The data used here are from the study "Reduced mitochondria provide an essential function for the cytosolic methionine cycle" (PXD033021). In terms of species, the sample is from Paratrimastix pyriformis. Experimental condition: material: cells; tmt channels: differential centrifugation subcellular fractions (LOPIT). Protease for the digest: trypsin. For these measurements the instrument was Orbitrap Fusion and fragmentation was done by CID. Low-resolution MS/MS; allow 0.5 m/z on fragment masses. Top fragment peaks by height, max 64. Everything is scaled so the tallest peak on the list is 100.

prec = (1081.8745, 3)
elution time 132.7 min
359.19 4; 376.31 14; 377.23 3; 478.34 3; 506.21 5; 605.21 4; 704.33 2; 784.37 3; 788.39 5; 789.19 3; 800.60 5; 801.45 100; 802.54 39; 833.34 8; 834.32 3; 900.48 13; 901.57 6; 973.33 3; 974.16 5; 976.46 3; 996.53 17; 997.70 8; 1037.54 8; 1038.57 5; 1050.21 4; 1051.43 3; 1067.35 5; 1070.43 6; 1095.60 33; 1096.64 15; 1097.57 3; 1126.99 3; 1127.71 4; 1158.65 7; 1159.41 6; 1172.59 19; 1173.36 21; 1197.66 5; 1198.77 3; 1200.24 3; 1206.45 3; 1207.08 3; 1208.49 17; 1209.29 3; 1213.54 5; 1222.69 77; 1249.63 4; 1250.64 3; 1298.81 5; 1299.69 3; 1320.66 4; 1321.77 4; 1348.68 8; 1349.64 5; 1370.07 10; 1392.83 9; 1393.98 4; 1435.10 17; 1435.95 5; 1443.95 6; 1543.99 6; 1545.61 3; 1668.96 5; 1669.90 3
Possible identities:
1) [+229.1629]-EFPTEYVPTVFENYTC[+57.0215]HVPVNDK[+229.1629], almost certain, 99%
PTMs: a TMT 6/10/11-plex tag on the N-terminus, carbamidomethylation on C16 and a TMT 6/10/11-plex tag on K23 | Elemental formula: C143[13C]8H221N31[15N]2O44S | Monoisotopic mass: 3242.6000 Da | Cleavages seen: 13 of 22 | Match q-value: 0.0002 | Source protein: Rho-related protein racB (PAPYR_7074, A0ABQ8UFD9) | Residues: 30-52 | Protein's organism: Paratrimastix pyriformis | Precursor neutral mass: 3242.602 Da
Fragment matches:
359.19 4 = unassigned; 376.31 14 = y1+; 377.23 3 = y1+ isotope; 478.34 3 = a2+; 506.21 5 = b2+; 605.21 4 = y3+; 704.33 2 = unassigned; 784.37 3 = unassigned; 788.39 5 = y11++; 789.19 3 = unassigned; 800.60 5 = unassigned; 801.45 100 = y5+; 802.54 39 = y5+ isotope; 833.34 8 = b5+; 834.32 3 = b5+ isotope; 900.48 13 = y6+; 901.57 6 = y6+ isotope; 973.33 3 = unassigned; 974.16 5 = unassigned; 976.46 3 = unassigned; 996.53 17 = b6+; 997.70 8 = b6+ isotope; 1037.54 8 = y7+; 1038.57 5 = y7+ isotope; 1050.21 4 = unassigned; 1051.43 3 = unassigned; 1067.35 5 = unassigned; 1070.43 6 = unassigned; 1095.60 33 = b7+; 1096.64 15 = b7+ isotope; 1097.57 3 = unassigned; 1126.99 3 = unassigned; 1127.71 4 = unassigned; 1158.65 7 = unassigned; 1159.41 6 = unassigned; 1172.59 19 = b17++; 1173.36 21 = unassigned; 1197.66 5 = y8+; 1198.77 3 = y8+ isotope; 1200.24 3 = unassigned; 1206.45 3 = unassigned; 1207.08 3 = unassigned; 1208.49 17 = unassigned; 1209.29 3 = unassigned; 1213.54 5 = unassigned; 1222.69 77 = unassigned; 1249.63 4 = unassigned; 1250.64 3 = unassigned; 1298.81 5 = y9+; 1299.69 3 = y9+ isotope; 1320.66 4 = unassigned; 1321.77 4 = unassigned; 1348.68 8 = unassigned; 1349.64 5 = unassigned; 1370.07 10 = y21++; 1392.83 9 = b10+; 1393.98 4 = b10+ isotope; 1435.10 17 = b22++; 1435.95 5 = unassigned; 1443.95 6 = unassigned; 1543.99 6 = unassigned; 1545.61 3 = unassigned; 1668.96 5 = b12+; 1669.90 3 = b12+ isotope